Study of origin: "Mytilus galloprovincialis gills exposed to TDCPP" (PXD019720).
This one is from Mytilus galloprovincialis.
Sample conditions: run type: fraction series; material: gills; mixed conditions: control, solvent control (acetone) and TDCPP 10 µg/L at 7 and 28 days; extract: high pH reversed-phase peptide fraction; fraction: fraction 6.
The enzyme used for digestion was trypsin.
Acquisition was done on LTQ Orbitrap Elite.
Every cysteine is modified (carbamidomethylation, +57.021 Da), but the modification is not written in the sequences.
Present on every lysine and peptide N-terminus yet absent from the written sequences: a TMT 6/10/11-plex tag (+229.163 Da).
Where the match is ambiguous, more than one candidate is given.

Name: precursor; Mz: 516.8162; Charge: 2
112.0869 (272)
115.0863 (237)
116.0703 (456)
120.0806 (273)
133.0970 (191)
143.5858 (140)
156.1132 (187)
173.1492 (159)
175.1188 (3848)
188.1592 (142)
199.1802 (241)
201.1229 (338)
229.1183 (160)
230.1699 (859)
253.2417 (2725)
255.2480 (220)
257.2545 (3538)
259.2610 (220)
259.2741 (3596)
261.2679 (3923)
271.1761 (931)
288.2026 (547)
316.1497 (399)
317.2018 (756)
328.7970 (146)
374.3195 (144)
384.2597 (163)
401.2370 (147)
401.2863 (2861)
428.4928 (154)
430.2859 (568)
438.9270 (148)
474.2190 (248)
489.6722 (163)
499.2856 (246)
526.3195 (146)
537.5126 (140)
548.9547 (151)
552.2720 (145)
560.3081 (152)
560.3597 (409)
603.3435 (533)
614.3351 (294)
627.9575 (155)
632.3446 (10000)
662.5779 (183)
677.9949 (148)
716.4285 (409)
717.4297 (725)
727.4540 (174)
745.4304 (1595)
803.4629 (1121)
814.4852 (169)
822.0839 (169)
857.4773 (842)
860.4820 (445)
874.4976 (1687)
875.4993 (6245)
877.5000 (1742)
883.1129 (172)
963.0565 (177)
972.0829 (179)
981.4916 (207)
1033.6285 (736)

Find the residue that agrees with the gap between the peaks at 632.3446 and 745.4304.
The separation is 113.0858, consistent with leucine or isoleucine (L/I) at residue mass 113.0841.

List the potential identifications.
SLSDILR (confidence 90%)

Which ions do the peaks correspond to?
imm(R-NH3) (112.0869) | y1 (175.1188) | tag ion (230.1699) | y2-NH3 (271.1761) | y2 (288.2026) | internal LSD (316.1497) | b1 (317.2018) | y3-NH3 (384.2597) | y3 (401.2863) | b2 (430.2859) | y4-NH3 (499.2856) | y5 (603.3435) | b4-H2O (614.3351) | b4 (632.3446) | y6 (716.4285) | a5 (717.4297) | b5 (745.4304)